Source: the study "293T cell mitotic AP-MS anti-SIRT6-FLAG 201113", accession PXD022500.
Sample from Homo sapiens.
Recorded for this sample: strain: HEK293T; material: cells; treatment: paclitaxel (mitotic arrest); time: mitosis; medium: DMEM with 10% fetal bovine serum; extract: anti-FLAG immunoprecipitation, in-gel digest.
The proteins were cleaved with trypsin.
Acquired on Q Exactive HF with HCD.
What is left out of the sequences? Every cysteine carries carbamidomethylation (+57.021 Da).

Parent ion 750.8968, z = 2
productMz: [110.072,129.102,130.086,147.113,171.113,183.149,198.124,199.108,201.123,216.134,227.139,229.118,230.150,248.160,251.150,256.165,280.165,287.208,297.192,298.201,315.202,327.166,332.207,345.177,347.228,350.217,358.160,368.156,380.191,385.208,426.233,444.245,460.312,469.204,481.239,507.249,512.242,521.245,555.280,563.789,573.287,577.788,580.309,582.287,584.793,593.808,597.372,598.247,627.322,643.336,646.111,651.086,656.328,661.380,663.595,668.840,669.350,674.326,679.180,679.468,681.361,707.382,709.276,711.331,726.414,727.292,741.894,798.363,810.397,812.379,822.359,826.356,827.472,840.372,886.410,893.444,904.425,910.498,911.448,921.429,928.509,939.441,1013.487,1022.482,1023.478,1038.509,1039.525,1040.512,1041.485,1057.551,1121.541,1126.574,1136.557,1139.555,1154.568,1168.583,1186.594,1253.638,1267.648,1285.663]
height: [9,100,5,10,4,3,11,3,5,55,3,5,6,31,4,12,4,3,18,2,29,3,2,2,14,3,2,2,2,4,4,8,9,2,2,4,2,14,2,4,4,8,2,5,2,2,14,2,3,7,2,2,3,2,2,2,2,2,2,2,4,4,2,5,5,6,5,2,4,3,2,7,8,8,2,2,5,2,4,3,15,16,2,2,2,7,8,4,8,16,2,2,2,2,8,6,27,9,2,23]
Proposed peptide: SKVEETTEHLVTK
Confidence: almost certain
Other possibilities: none
Mods: none
Theoretical neutral mass: 1499.7831 Da
Error: -2.7 ppm
Intensity explained: 76%
Bonds covered: 11 of 12
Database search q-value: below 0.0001
Species: Homo sapiens
Precursor neutral mass: 1499.779 Da
Stretches of unproven order: none
Fragment matches:
mz,ion
147.113,y1+
248.160,y2+
347.228,y3+
460.312,y4+
597.372,y5+
726.414,y6+
928.509,y8+
1057.551,y9+
1186.594,y10+
1285.663,y11+
643.336,y11++
707.382,y12++
216.134,b2+
315.202,b3+
444.245,b4+
573.287,b5+
904.425,b8+
1041.485,b9+
521.245,b9++
1154.568,b10+
577.788,b10++
1253.638,b11+
627.322,b11++
129.102,y1-H2O+
130.086,y1-NH3+
230.150,y2-H2O+
910.498,y8-H2O+
1168.583,y10-H2O+
584.793,y10-H2O++
1267.648,y11-H2O+
198.124,b2-H2O+
199.108,b2-NH3+
297.192,b3-H2O+
426.233,b4-H2O+
555.280,b5-H2O+
656.328,b6-H2O+
886.410,b8-H2O+
1023.478,b9-H2O+
512.242,b9-H2O++
1136.557,b10-H2O+
668.840,b12-H2O++
287.208,a3+
1013.487,a9+
1126.574,a10+
741.894,precursor-H2O++
201.123,int VT
229.118,int VE
251.150,int HL
350.217,int HLV
358.160,int VEE
368.156,int TEH
380.191,int EHL
469.204,int TTEH
481.239,int TEHL
110.072,Imm-H